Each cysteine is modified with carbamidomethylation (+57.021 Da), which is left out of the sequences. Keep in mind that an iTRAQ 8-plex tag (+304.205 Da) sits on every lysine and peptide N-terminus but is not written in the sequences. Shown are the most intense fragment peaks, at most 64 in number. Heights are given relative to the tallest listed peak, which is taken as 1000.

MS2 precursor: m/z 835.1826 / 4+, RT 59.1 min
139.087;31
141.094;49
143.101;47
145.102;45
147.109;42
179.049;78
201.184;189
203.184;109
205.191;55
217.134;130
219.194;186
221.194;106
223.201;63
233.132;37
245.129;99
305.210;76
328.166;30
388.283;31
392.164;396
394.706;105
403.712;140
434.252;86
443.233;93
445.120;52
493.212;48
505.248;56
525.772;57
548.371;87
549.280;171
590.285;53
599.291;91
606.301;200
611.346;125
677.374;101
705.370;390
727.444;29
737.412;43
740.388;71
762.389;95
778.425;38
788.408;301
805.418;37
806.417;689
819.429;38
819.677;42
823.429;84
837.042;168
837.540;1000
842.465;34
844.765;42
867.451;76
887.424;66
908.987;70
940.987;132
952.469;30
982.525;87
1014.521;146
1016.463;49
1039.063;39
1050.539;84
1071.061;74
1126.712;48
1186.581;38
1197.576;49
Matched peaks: 179.049 -> y1 +C; 611.346 -> y2 +K; 740.388 -> y3 +E; 887.424 -> y4 +M[+15.9949]; 1016.463 -> y5 +E; 1186.581 -> y7 +GL; 867.451 -> y9(2+) +KD; 940.987 -> y10(2+) +F; 1014.521 -> y11(2+) +F; 1071.061 -> y12(2+) +I; 844.765 -> y15(3+) +PFM[+15.9949]; 434.252 -> b1 +E; 549.280 -> b2 +D; 606.301 -> b3 +G; 705.370 -> b4 +V; 806.417 -> b5 +T; 1050.539 -> b7 +PF; 1197.576 -> b8 +M[+15.9949]; 823.429 -> y4-CH4SO; 952.469 -> y5-CH4SO; 908.987 -> y10-CH4SO(2+); 982.525 -> y11-CH4SO(2+); 1039.063 -> y12-CH4SO(2+); 788.408 -> b5-H2O; 677.374 -> a4; 778.425 -> a5; 392.164 -> PFM[+15.9949] internal; 493.212 -> TPFM[+15.9949] internal; 505.248 -> PFM[+15.9949]I internal; 727.444 -> FFK internal; 842.465 -> FFKD internal; 305.210 -> tag ion
Top candidate: EDGVTPFM[+15.9949]IFFKDGLEM[+15.9949]EKC 90%
Theoretical neutral mass: 3336.6848 Da
Precursor mass error: +4.9 ppm
Matched intensity: 54%
Bond coverage: 16 of 19
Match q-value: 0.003
Order not fixed by the main ion series: P6-F7, K12-D13, G14-L15

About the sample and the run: Species of origin: Rattus rattus. The proteins underwent trypsin digestion. Precursors were fragmented using HCD; instrument: LTQ Orbitrap Velos.